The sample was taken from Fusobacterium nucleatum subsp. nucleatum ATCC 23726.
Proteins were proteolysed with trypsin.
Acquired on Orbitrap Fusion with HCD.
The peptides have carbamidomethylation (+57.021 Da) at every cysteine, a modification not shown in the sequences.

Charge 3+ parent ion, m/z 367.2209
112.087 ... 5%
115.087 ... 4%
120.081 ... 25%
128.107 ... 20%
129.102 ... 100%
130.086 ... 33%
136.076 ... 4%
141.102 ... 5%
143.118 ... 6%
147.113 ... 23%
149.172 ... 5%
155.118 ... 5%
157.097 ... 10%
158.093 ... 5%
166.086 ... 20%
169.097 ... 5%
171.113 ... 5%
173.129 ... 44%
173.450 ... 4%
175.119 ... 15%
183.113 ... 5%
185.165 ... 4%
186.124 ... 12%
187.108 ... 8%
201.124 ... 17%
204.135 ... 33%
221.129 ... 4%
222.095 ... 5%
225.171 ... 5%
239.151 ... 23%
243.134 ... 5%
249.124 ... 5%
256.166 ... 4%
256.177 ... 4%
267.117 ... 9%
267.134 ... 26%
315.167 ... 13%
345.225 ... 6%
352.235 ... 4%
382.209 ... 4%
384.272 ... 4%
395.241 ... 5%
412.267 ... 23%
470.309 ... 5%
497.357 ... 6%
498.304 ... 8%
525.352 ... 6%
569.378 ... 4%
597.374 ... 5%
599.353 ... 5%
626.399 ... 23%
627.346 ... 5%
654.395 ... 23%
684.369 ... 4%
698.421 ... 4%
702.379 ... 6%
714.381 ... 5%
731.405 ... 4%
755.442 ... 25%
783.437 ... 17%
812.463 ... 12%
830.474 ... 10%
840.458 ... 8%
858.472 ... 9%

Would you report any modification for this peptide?
No.

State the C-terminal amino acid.
Lysine, symbol K.

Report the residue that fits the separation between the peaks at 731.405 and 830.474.
The residue mass of valine (V) is 99.068, which matches the gap of 99.069.

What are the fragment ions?
147.113 -> y1, 204.135 -> y2, 731.405 -> y6, 830.474 -> y7, 171.113 -> b2, 525.352 -> b5, 129.102 -> y1-H2O, 130.086 -> y1-NH3, 186.124 -> y2-H2O, 187.108 -> y2-NH3, 315.167 -> y3-H2O, 714.381 -> y6-NH3, 812.463 -> y7-H2O, 143.118 -> a2, 497.357 -> a5, 256.166 -> int(GVV), 412.267 -> int(GVVR), 498.304 -> int(VRLE), 112.087 -> Imm-R-NH3

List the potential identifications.
LGVVRLEEGK
Est. probability: 99%